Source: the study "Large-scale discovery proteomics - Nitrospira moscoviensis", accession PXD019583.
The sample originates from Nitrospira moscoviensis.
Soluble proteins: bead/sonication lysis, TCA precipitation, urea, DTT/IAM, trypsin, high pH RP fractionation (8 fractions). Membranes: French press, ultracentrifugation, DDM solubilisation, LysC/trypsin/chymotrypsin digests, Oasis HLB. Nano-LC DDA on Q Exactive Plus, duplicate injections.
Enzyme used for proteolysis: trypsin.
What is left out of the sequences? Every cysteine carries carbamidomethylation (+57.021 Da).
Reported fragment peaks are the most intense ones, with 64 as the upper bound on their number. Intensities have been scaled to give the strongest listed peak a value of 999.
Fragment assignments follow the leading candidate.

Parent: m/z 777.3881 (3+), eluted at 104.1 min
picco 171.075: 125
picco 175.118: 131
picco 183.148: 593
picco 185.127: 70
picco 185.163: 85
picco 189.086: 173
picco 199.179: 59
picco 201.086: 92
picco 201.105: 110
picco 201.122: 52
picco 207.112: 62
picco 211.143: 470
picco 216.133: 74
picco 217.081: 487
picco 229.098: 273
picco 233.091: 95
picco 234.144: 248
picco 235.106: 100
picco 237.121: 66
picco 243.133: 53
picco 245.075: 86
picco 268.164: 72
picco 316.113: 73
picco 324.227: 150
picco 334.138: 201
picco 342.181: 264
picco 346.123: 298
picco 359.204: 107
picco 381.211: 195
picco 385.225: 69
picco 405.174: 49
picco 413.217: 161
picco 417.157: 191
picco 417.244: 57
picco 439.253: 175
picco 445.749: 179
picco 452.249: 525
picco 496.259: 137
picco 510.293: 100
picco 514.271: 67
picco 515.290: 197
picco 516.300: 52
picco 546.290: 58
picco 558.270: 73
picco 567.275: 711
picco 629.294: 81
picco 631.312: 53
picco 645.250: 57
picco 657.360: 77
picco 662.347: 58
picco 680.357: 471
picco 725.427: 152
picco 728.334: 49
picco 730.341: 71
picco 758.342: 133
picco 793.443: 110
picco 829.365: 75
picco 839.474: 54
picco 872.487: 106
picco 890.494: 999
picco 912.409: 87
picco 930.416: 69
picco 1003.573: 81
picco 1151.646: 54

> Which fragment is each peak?
234.144,y2 +SK
381.211,y3 +F
452.249,y4 +A
567.275,y5 +N(deam)
680.357,y6 +I
793.443,y7 +I
890.494,y8 +P
445.749,y8(2+)
1003.573,y9 +L
217.081,b2 +TD
346.123,b3 +E
417.157,b4 +A
645.250,b6 +PM
758.342,b7 +L
829.365,b8 +A
930.416,b9 +T
216.133,y2-H2O
662.347,y6-H2O
872.487,y8-H2O
912.409,b9-H2O
189.086,a2
730.341,a7
183.148,int. LP-CO
185.127,int. LA
201.086,int. EA
201.105,int. PM-CO
207.112,int. SF-CO
211.143,int. LP
229.098,int. PM
235.106,int. SF
245.075,int. DE
316.113,int. DEA
324.227,int. LPI
334.138,int. N(deam)AF
342.181,int. PML
413.217,int. APML
439.253,int. PIIN(deam)
657.360,int. PIIN(deam)AF

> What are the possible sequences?
TDEAPMLATYSFLPIIN(deam)AFSK
Probability correct: 99%

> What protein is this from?
Isocitrate dehydrogenase [NADP] (idh, A0A0K2G8E9), residues 12 to 32.

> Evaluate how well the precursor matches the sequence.
Using the theoretical m/z of 777.3923, one obtains an error of -5.5 ppm.

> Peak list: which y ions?
y2, y3, y4, y5, y6, y7, y8 and y9.

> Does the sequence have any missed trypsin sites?
None present.